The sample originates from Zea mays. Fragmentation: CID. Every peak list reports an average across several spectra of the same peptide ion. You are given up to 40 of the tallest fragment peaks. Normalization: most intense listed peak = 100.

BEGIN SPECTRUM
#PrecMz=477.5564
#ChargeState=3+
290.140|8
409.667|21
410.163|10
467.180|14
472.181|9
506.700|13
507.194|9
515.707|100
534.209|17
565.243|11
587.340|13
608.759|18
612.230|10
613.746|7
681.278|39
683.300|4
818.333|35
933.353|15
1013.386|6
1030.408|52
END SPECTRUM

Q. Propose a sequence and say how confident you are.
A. TLSVPDHFDEDR (near certain)

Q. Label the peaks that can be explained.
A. 290.140 = y2+, 409.667 = y6++, 410.163 = y6++ isotope, 467.180 = y7++, 506.700 = y8-H2O++, 507.194 = y8-NH3++, 515.707 = y8++, 534.209 = y4+, 565.243 = y9++, 608.759 = y10++, 612.230 = internal PDHFD, 681.278 = y5+, 818.333 = y6+, 933.353 = y7+, 1013.386 = y8-NH3+, 1030.408 = y8+